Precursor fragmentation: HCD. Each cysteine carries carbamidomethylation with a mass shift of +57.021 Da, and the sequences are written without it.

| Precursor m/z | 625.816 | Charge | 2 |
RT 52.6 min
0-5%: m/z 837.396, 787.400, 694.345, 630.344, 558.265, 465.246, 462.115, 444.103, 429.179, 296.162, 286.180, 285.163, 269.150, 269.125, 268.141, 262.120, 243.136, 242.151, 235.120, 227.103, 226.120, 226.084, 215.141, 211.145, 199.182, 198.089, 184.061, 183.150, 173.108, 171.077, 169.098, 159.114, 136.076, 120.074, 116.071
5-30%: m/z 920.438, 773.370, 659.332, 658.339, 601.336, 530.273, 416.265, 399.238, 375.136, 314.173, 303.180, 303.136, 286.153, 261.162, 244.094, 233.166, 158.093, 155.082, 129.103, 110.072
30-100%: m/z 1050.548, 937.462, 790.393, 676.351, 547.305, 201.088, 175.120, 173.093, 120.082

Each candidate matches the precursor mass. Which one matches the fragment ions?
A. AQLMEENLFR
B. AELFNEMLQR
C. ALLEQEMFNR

(B)
The number of matched b and y ions is 1 for A, 10 for B and 1 for C.

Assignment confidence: 0.99
Annotated peaks: 120.082 imm F | 158.093 y1-NH3+ | 173.093 a2+ | 175.120 y1+ | 201.088 b2+ | 215.141 int(EL-CO) | 226.084 int(NE-H2O) | 233.166 int(LF-CO) | 242.151 int(LQ) | 243.136 int(EL) | 244.094 int(NE) | 261.162 int(LF) | 262.120 int(FN) | 286.153 y2-NH3+ | 286.180 a3+ | 296.162 b3-H2O+ | 303.180 y2+ | 314.173 b3+ | 375.136 int(NEM) | 399.238 y3-NH3+ | 416.265 y3+ | 547.305 y4+ | 558.265 b5-NH3+ | 658.339 y5-H2O+ | 676.351 y5+ | 773.370 y6-NH3+ | 790.393 y6+ | 920.438 y7-NH3+ | 937.462 y7+ | 1050.548 y8+